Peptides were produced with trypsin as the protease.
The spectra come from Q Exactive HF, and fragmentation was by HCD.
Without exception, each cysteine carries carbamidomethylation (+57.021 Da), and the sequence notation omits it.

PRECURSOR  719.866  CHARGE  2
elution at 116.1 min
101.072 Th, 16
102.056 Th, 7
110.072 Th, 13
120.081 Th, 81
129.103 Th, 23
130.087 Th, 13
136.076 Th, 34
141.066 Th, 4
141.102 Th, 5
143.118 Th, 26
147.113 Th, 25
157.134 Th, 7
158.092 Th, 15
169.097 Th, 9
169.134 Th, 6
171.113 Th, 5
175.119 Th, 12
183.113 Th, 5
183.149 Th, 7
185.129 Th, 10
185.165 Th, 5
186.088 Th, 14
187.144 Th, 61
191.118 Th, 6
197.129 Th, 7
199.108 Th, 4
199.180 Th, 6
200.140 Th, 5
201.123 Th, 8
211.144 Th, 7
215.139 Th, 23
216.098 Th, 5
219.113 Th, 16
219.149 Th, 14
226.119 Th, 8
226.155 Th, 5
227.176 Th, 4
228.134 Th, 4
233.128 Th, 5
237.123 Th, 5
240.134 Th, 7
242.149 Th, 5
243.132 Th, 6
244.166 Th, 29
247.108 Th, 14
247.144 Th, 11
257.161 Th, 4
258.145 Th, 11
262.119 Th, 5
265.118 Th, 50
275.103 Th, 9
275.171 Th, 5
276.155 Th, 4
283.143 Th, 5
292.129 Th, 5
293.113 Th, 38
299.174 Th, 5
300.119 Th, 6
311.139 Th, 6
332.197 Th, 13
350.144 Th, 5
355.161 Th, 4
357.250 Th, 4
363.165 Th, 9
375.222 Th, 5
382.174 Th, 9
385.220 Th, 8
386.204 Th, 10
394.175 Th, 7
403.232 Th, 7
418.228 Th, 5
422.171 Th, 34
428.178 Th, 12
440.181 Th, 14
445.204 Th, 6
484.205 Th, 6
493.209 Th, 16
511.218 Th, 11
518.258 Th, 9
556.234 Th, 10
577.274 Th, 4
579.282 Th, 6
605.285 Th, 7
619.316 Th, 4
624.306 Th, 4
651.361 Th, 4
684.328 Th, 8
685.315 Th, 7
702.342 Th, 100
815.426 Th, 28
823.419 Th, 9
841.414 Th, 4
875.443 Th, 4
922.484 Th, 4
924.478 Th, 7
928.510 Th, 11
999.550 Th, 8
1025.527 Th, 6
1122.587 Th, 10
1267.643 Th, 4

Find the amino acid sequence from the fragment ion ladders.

A precursor at m/z 719.866 with charge 2+ means a neutral mass of 1437.717 Da.

y series, read from the C-terminus, starting from water plus a proton (19.018):
y1 147.113: +128.095 = K
y2 275.171: +128.058 = Q
y3 403.232: +128.061 = Q
y4 518.258: +115.026 = D
y5 605.285: +87.027 = S
y6 702.342: +97.057 = P
y7 815.426: +113.084 = L/I
y8 928.510: +113.084 = L/I
y9 999.550: +71.040 = A
Delta (MH+ - last y): 439.17 = residues left unassigned

Start at 1.007 (a proton) and follow the b series from the N-terminus:
b2 293.113: +292.106 = a gap that may be E + Y (this step gives no order)
b3 440.181: +147.068 = F
b4 511.218: +71.037 = A
b5 624.306: +113.088 = L/I

Together the steps give [gap 292.106]FALLPSDQQK, with each open stretch written as its mass. L stands for leucine or isoleucine, which have the same mass.

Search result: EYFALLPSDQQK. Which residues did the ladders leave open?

- EY: calculated 292.106, observed 292.106
The peptide's calculated mass is 1437.714 Da.

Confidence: 0.99
What each peak is:
101.072  immonium Q
102.056  a1
120.081  immonium F
129.103  y1-H2O
130.087  y1-NH3
136.076  immonium Y
147.113  y1
157.134  internal AL-CO
183.149  internal LP-CO
185.129  internal AL
191.118  internal FA-CO
199.180  internal LL-CO
211.144  internal LP
219.113  internal FA
227.176  internal LL
257.161  y2-H2O
258.145  y2-NH3
265.118  a2
275.103  b2-H2O
275.171  y2
283.143  internal YF-CO
293.113  b2
300.119  internal PSD
311.139  internal YF
332.197  internal FAL
382.174  internal YFA
385.220  y3-H2O
386.204  y3-NH3
403.232  y3
422.171  b3-H2O
428.178  internal PSDQ
440.181  b3
493.209  b4-H2O
511.218  b4
518.258  y4
556.234  internal PSDQQ
605.285  y5
624.306  b5
684.328  y6-H2O
685.315  y6-NH3
702.342  y6
815.426  y7
928.510  y8
999.550  y9